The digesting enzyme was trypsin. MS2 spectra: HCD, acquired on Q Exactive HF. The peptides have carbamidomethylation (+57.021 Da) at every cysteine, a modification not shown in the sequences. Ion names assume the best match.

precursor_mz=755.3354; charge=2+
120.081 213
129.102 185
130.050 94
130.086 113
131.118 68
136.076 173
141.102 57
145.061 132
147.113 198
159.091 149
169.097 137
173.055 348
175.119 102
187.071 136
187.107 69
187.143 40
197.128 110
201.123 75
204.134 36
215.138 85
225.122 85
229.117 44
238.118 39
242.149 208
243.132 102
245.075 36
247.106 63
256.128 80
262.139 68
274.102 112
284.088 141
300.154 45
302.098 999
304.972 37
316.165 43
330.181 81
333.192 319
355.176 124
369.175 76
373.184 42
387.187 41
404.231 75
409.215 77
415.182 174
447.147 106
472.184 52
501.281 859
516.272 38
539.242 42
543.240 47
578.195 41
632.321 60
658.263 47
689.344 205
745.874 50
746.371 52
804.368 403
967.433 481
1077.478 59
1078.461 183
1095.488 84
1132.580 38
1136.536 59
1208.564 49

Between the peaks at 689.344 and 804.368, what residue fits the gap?
They sit 115.024 apart, and that matches asparagine (N) with deamidation (residue mass 115.027).

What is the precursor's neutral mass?
1508.656 Da. Working: subtract the proton mass 1.00728 from the m/z, then multiply by 2.

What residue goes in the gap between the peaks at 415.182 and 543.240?
The residue matching the gap of 128.058 is glutamine (Q), residue mass 128.059.

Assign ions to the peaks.
147.113 (y1), 333.192 (y2), 404.231 (y3), 501.281 (y4), 632.321 (y5), 689.344 (y6), 804.368 (y7), 967.433 (y8), 1095.488 (y9), 1208.564 (y10), 173.055 (b2), 302.098 (b3), 415.182 (b4), 543.240 (b5), 129.102 (y1-H2O), 130.086 (y1-NH3), 316.165 (y2-NH3), 1078.461 (y9-NH3), 284.088 (b3-H2O), 145.061 (a2), 274.102 (a3), 387.187 (a4), 141.102 (internal PA-CO), 169.097 (internal PA), 187.071 (internal GE), 215.138 (internal EL-CO), 225.122 (internal EL-H2O), 242.149 (internal LQ), 243.132 (internal EL), 300.154 (internal GEL), 355.176 (internal PAW), 136.076 (imm. Y), 159.091 (imm. W)

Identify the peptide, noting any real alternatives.
DGELQYN[Deamidated]GMPAWK - high, 99%

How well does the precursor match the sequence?
A theoretical m/z of 755.3376 puts the error at -2.9 ppm.

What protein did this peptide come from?
Protein angel homolog 1 (Angel1, Q8VCU0), residues 445 to 457.

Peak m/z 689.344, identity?
mz=689.344; ion=y6; description=the last 6 residues (GMPAWK), charge 1+